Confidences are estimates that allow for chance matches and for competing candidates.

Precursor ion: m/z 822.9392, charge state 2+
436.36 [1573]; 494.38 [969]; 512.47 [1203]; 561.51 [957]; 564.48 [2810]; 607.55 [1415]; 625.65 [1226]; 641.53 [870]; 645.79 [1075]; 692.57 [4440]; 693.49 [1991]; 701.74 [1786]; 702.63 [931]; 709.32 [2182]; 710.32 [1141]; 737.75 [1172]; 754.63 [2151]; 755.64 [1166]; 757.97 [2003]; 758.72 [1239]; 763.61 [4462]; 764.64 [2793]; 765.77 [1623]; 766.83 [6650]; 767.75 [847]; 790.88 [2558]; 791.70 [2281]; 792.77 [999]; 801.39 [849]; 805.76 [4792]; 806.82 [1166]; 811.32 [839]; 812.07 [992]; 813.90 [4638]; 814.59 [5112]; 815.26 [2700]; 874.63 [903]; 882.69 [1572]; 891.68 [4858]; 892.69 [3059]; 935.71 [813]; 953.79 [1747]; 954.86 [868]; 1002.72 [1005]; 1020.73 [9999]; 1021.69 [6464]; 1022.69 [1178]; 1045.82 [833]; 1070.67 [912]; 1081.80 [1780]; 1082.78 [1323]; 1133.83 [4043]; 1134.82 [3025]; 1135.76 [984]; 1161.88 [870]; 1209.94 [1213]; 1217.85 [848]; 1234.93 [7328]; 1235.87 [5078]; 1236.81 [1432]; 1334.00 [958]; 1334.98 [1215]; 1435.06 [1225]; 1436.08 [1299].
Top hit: IPTVTIEQAQQNFR
Estimated confidence: 99%
Formula: C72H117N21O23
Theoretical neutral mass: 1643.8631 Da
Mass error: +0.4 ppm
Bond coverage: 11 of 13
Identified fragments:
436.36 y3 +NFR
564.48 y4 +Q
692.57 y5 +Q
763.61 y6 +A
891.68 y7 +Q
1020.73 y8 +E
1133.83 y9 +I
1234.93 y10 +T
1334.00 y11 +V
1435.06 y12 +T
766.83 y13^2+ +P
512.47 b5
625.65 b6 +I
754.63 b7 +E
882.69 b8 +Q
953.79 b9 +A
1081.80 b10 +Q
1209.94 b11 +Q
874.63 y7-NH3
1002.72 y8-H2O
607.55 b6-H2O
935.71 b9-H2O
813.90 prec-H2O^2+
693.49 y5 isotope
755.64 b7 isotope
764.64 y6 isotope
892.69 y7 isotope
954.86 b9 isotope
1021.69 y8 isotope
1082.78 b10 isotope
1134.82 y9 isotope
1235.87 y10 isotope
1436.08 y12 isotope

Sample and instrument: Organism: Selaginella moellendorffii. Co-fractionation mass spectrometry of a native protein extract from the spike moss Selaginella moellendorffii to discover conserved protein complexes. One extract from green tissue was separated by size exclusion chromatography and by a triple-column ion exchange series, and each fraction was analysed by LC-MS/MS. Cleavage enzyme: trypsin. The spectra were recorded on Orbitrap Fusion Lumos. The fragment scans are low resolution (about ±0.5 m/z).